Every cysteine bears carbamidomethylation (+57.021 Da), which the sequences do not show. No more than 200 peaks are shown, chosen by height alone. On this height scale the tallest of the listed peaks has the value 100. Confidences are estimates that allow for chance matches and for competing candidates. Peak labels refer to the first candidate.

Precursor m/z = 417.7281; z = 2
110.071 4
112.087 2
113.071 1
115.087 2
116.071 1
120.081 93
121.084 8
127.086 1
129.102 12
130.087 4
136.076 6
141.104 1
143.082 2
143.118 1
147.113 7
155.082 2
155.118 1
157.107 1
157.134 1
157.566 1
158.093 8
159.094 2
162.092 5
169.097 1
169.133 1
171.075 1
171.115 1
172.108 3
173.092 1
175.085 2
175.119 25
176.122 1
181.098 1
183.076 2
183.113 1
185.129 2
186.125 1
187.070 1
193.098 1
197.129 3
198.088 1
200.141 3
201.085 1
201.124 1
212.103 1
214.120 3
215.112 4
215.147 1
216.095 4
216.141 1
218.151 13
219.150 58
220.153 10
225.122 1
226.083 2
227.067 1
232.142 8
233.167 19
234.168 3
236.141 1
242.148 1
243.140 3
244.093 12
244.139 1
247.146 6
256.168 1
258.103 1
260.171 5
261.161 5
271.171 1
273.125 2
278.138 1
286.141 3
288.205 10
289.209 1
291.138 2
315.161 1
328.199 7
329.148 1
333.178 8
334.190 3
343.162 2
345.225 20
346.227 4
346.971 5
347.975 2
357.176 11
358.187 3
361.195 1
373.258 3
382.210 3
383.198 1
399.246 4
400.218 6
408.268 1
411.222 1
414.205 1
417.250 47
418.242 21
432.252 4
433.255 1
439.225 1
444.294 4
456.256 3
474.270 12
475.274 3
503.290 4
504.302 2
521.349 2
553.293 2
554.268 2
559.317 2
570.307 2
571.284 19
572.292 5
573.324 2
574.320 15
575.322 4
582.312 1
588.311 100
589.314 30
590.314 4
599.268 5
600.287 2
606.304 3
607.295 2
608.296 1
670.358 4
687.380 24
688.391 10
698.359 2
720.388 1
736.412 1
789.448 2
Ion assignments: 175.119: y1 +R, 232.142: y2 +G, 345.225: y3 +L, 474.270: y4 +E, 588.311: y5 +N, 687.380: y6 +V, 247.146: b2 +FV, 157.107: y1-18, 158.093: y1-17, 215.112: y2-17, 328.199: y3-17, 456.256: y4-18, 570.307: y5-18, 571.284: y5-17, 670.358: y6-17, 219.150: a2, 143.118: int LG-28, 171.115: int LG, 186.125: int VN-28, 214.120: int VN, 226.083: int NE-18, 244.093: int NE, 343.162: int VNE, 357.176: int NEL, 112.087: imm(R-17), 120.081: imm(F), 121.084: imm(F) isotope, 176.122: y1 isotope, 220.153: a2 isotope, 346.227: y3 isotope, 475.274: y4 isotope, 572.292: y5-17 isotope, 589.314: y5 isotope, 590.314: y5 2nd isotope
What it could be:
* FVNELGR (0.99)
Modified residues: none; Molecular formula: C37H59N11O11; Error: +2.5 ppm; Share of listed intensity explained: 59%; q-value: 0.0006; Measured neutral mass: 833.442 Da

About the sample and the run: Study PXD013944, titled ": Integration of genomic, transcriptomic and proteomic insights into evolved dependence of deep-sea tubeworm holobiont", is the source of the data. Metaproteomic profiling of the symbiont-bearing trophosome of a methane-seep tubeworm, integrated with symbiont genome and holobiont transcriptome data, to study host-symbiont interdependence. Trophosome tissue from three individuals served as replicates; there are no experimental treatment groups. Sample details: organism: Paraescarpia echinospica with endosymbiont; material: trophosome; setting: deep-sea cold seep. The digest was prepared with trypsin. Run on LTQ Orbitrap.